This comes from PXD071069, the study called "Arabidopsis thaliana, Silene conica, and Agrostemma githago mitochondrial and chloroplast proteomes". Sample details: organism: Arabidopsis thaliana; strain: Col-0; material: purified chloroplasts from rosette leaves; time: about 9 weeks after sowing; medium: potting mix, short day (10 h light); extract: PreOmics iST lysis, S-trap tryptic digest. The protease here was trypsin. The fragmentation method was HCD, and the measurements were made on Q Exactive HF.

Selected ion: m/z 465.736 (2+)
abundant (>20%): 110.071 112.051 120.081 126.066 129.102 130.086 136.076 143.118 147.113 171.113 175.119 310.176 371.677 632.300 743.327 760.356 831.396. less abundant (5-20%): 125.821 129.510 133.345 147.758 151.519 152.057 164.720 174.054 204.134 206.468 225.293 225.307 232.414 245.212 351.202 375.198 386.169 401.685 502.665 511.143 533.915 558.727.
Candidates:
#1 VAQEQAER	99%
Monoisotopic mass: 929.4567 Da
Intensity explained: 31%
Cleavages seen: 5 of 7
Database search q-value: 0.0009
Measured neutral mass: 929.457 Da
Order not fixed by the main ion series: E4-Q5, A6-E7
Matched peaks:
- y5, 632.30
- y6, 760.36
- y7, 831.40
- y1, 175.12
- y6-H2O²⁺, 371.68
- a2, 143.12
- y6-NH3, 743.33
- b2, 171.11
- y3, 375.20
- int QEQ, 386.17